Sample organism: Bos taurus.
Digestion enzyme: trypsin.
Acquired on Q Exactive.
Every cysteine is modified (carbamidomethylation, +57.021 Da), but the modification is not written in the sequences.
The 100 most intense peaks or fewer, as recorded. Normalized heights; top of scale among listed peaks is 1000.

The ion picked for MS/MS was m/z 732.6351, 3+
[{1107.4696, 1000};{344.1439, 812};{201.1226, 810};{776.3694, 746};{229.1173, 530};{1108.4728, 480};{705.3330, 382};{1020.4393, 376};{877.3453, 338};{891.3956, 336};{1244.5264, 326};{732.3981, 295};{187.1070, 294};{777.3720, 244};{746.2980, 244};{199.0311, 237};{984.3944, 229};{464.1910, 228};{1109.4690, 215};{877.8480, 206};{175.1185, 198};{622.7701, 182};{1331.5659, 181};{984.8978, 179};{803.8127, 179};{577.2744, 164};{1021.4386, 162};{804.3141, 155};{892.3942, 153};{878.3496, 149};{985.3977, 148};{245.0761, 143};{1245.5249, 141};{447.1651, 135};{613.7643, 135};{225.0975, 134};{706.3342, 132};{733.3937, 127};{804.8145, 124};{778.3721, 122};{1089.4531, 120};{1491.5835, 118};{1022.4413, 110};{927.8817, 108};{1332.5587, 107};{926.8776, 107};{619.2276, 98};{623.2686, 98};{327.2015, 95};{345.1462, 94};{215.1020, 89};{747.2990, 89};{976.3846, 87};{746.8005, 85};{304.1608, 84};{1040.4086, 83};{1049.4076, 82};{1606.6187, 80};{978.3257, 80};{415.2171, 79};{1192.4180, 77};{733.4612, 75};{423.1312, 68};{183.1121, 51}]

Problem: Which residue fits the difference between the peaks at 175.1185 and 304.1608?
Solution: They sit 129.0423 apart, and that matches glutamate (E) (residue mass 129.0426).

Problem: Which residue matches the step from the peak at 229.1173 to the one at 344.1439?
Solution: Subtraction gives 115.0266, which matches the residue mass of aspartate (D) (115.0269).

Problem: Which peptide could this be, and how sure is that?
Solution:
1. VEDVFDCSHSEDAGAICER (prob. 0.99)

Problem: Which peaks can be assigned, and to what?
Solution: 1107.4696 -> y10; 344.1439 -> b3; 201.1226 -> a2; 776.3694 -> y7; 229.1173 -> b2; 1108.4728 -> y10 13C; 705.3330 -> y6; 1020.4393 -> y9; 877.3453 -> y15++; 891.3956 -> y8; 1244.5264 -> y11; 187.1070 -> DV-CO internal; 777.3720 -> y7 13C; 984.3944 -> y17++; 464.1910 -> y3; 1109.4690 -> y10 13C2; 877.8480 -> y15++ 13C; 175.1185 -> y1; 622.7701 -> y11++; 1331.5659 -> y12; 984.8978 -> y17++ 13C; 803.8127 -> y14++; 577.2744 -> y4; 1021.4386 -> y9 13C; 804.3141 -> y14++ 13C; 892.3942 -> y8 13C; 878.3496 -> y15++ 13C2; 985.3977 -> y17++ 13C2; 245.0761 -> ED internal; 1245.5249 -> y11 13C; 447.1651 -> y3-NH3; 613.7643 -> y11-H2O++; 225.0975 -> SH internal; 706.3342 -> y6 13C; 804.8145 -> y14++ 13C2; 778.3721 -> y7 13C2; 1089.4531 -> y10-H2O; 1022.4413 -> y9 13C2; 1332.5587 -> y12 13C; 926.8776 -> y16++; 623.2686 -> y11++ 13C; 345.1462 -> b3 13C; 215.1020 -> DV internal; 304.1608 -> y2; 1040.4086 -> y18-NH3++; 1606.6187 -> y14; 423.1312 -> FDC internal

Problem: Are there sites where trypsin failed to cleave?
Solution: Zero.

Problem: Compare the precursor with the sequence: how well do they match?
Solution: A theoretical m/z of 732.6371 puts the error at -2.8 ppm.

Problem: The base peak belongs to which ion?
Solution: The signal at m/z 1107.4696 corresponds to y10, namely the last 10 residues (SEDAGAICER), charge 1+.

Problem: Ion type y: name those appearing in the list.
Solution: y1, y2, y3, y4, y6, y7, y8, y9, y10, y11, y12, y14, y15, y16 and y17.